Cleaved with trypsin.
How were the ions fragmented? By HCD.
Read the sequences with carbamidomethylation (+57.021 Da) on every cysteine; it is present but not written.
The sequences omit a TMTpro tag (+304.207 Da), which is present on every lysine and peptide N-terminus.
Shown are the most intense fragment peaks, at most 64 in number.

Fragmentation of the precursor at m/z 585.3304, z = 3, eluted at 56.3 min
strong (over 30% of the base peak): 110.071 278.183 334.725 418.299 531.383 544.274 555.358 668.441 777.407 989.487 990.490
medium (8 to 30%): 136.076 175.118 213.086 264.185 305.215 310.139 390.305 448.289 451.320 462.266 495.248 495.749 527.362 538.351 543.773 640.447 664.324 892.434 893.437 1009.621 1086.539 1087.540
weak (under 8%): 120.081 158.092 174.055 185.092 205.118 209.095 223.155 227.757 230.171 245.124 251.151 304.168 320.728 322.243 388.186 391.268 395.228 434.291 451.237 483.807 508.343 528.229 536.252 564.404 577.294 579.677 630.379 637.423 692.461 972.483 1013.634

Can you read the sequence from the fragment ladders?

The 3+ precursor ion, m/z 585.3304, has neutral mass 1752.969 Da.

y fragments, read from the C-terminus, starting with one water and one proton (19.018):
y1 175.118: +156.100 = R
y(n) 462.266: +287.148 = a gap consistent with M + R
y(n) 577.294: +115.028 = D
y(n) 664.324: +87.030 = S
y(n) 777.407: +113.083 = L/I
y(n) 892.434: +115.027 = D
y(n) 989.487: +97.053 = P
y(n) 1086.539: +97.052 = P
Subtract the last y ion from the whole peptide (MH+): 667.44 = unidentified residues

b series, N-terminal end first, starting from the mass of a proton (1.007):
b1 418.299: +417.292 = L/I with the terminal +304.21
b2 555.358: +137.059 = H
b3 668.441: +113.083 = L/I

These singly charged ions give only part of the sequence: LHLPPDLSD<gap 287.148>R. Any L could be I.

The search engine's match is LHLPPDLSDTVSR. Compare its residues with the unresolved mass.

287.148 = TVS (calculated 287.148)
The peptide's calculated mass is 1752.969 Da.

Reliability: high
What each peak is: Imm-H 110.071 | y1-NH3 158.092 | y1 175.118 | internal-PD-CO 185.092 | internal-PD 213.086 | internal-HL-CO 223.155 | y2-NH3 245.124 | internal-HL 251.151 | b2++ 278.183 | whole tag 305.215 | internal-PPD 310.139 | b3++ 334.725 | a1 390.305 | b1 418.299 | y4 462.266 | y9++ 495.248 | a2 527.362 | internal-PDLSD 528.229 | y10++ 543.773 | b2 555.358 | y5 577.294 | a3 640.447 | y6 664.324 | b3 668.441 | y7 777.407 | y8 892.434 | y9 989.487 | y10 1086.539